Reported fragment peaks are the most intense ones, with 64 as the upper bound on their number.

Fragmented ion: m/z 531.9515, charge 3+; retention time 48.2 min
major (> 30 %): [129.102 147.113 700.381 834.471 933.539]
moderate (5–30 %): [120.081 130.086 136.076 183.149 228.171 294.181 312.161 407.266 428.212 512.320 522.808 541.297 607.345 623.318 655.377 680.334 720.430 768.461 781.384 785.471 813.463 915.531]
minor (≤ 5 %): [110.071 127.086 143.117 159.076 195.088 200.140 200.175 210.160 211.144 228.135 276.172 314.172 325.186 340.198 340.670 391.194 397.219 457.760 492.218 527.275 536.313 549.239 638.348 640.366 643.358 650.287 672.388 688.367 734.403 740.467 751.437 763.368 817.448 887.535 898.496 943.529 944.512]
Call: RILEMGITGPEGHAL
P(correct): 99%
Mods: none | Precursor mass error: -1.1 ppm | Cleavages seen: 8 of 14
Peak annotations:
340.198	y3
397.219	y4
623.318	y6
312.161	y6(2+)
680.334	y7
340.670	y7(2+)
781.384	y8
391.194	y8(2+)
512.320	b4
643.358	b5
700.381	b6
813.463	b7
457.760	b8(2+)
763.368	y8-H2O
127.086	b2-NH3(2+)
672.388	a6
785.471	a7
492.218	internal-PEGHA
110.071	imm H

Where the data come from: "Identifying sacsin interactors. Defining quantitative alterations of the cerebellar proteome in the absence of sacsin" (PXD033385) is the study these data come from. Organisms in this study: Homo sapiens and Mus musculus. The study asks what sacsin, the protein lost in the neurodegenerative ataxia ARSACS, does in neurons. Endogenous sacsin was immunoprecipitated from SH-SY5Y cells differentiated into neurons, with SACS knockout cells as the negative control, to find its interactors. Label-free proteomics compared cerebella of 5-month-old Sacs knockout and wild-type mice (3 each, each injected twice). Sample conditions: strain: C57BL/6; material: cerebellum; genotype: Sacs knockout; extract: whole tissue lysate (8 M urea); method: Orbitrap Exploris 480. For digestion, trypsin was used. Tandem mass spectra were obtained by HCD.